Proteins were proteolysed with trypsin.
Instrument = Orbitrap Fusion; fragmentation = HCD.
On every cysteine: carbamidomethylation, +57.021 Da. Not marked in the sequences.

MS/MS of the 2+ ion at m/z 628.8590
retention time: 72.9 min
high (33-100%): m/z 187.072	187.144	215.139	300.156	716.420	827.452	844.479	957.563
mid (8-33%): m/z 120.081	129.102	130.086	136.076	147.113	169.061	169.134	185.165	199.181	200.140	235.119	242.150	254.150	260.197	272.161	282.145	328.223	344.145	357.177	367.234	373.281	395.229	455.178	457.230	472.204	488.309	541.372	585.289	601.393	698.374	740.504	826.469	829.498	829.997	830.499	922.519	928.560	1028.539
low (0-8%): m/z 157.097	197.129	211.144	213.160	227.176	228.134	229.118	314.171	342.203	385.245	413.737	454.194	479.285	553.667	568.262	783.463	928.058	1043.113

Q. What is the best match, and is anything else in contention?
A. EGLIQDLDILK
How sure: 0.99
Next best: nothing close

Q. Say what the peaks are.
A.
y1-H2O+: 129.102
y1-NH3+: 130.086
y1+: 147.113
b2-H2O+: 169.061
b2+: 187.072
int LI-CO: 199.181
int LI: 227.176
int DL: 229.118
int IQ: 242.150
y2+: 260.197
a3+: 272.161
b3-H2O+: 282.145
b3+: 300.156
int LDI: 342.203
int DLD: 344.145
int IQD: 357.177
y3+: 373.281
b4-H2O+: 395.229
y7-H2O++: 413.737
int DLDI: 457.230
int QDLD: 472.204
y8++: 479.285
y4+: 488.309
y5+: 601.393
y6+: 716.420
y7-H2O+: 826.469
y7-NH3+: 827.452
y7+: 844.479
y8+: 957.563

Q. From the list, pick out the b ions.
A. b2 and b3.